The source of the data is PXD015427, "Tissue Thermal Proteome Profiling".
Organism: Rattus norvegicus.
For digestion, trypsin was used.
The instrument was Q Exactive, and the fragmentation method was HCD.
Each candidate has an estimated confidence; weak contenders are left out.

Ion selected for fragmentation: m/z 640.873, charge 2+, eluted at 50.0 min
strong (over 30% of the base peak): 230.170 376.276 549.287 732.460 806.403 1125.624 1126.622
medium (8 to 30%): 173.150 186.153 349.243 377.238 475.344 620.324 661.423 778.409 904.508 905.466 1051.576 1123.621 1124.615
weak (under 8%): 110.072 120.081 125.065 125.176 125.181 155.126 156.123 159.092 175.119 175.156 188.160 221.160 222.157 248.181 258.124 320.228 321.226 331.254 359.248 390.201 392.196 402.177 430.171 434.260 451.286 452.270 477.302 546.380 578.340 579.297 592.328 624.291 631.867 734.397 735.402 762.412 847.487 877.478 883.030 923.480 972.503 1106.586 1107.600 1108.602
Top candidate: (+229.16)-FGDAWVK(+229.16)
P(correct): 99%
Lower-ranked matches: n/a
Chemical formula: C56[13C]8H95N11[15N]2O14
Calculated monoisotopic mass: 1279.7331 Da
Intensity explained: 67%
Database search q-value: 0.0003
Protein match: Acetyl-coenzyme A synthetase (Acss1, D3ZZN3)
Organism: Rattus norvegicus
Neutral mass: 1279.731 Da
Residues whose order the peaks leave open: none
What each peak is:
376.276 y1
475.344 y2
661.423 y3
732.460 y4
847.487 y5
904.508 y6
377.238 b1
434.260 b2
549.287 b3
620.324 b4
806.403 b5
905.466 b6
359.248 y1-NH3
349.243 a1
592.328 a4
778.409 a5
877.478 a6
631.867 precursor-H2O++
258.124 AW internal
430.171 GDAW internal
120.081 imm. F
159.092 imm. W
230.170 cleaved tag